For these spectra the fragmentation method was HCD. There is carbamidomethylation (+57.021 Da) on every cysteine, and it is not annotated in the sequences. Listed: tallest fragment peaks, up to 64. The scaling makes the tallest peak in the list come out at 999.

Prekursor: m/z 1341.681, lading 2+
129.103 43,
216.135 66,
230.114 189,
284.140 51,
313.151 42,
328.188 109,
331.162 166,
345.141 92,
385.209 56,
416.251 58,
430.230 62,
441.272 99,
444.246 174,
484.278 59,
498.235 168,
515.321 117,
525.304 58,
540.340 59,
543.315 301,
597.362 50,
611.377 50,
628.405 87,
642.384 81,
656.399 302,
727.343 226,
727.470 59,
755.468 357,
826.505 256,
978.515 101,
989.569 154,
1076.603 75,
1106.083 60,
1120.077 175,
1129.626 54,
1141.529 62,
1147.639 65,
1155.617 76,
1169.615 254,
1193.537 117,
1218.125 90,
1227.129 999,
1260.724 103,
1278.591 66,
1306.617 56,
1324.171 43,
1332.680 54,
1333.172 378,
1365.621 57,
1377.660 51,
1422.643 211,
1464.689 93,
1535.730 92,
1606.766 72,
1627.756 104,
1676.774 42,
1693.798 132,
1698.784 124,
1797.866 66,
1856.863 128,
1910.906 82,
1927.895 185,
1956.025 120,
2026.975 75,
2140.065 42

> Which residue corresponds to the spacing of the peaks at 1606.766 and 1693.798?
The residue matching the gap of 87.032 is serine (S), residue mass 87.032.

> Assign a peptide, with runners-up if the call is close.
- SKDIVLVAYSALGSHREEPWVDPN (99%)

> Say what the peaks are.
b2 (216.135); y2 (230.114); int(PW) (284.140); b3-H2O (313.151); int(DIV) (328.188); b3 (331.162); y3 (345.141); a4 (416.251); int(DIVL) (441.272); b4 (444.246); int(PWVD) (498.235); a5 (515.321); b5-H2O (525.304); b5 (543.315); a6 (628.405); b6 (656.399); y6 (727.343); a7 (727.470); b7 (755.468); b8 (826.505); b18²⁺ (978.515); b9 (989.569); b10 (1076.603); b20²⁺ (1120.077); b11-H2O (1129.626); y9 (1141.529); b11 (1147.639); b21²⁺ (1169.615); b22-H2O²⁺ (1218.125); b22²⁺ (1227.129); b12 (1260.724); y10 (1278.591); precursor-H2O²⁺ (1332.680); precursor-NH3²⁺ (1333.172); y11 (1365.621); y12 (1422.643); y13 (1535.730); y14 (1606.766); y15-NH3 (1676.774); y15 (1693.798); y16 (1856.863); y17 (1927.895); b18 (1956.025); y18 (2026.975); y19 (2140.065)

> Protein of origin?
Aldo-keto reductase family 1 member C1 (AKR1C1, Q04828), residues 208 to 231 (shared; other genes: 1).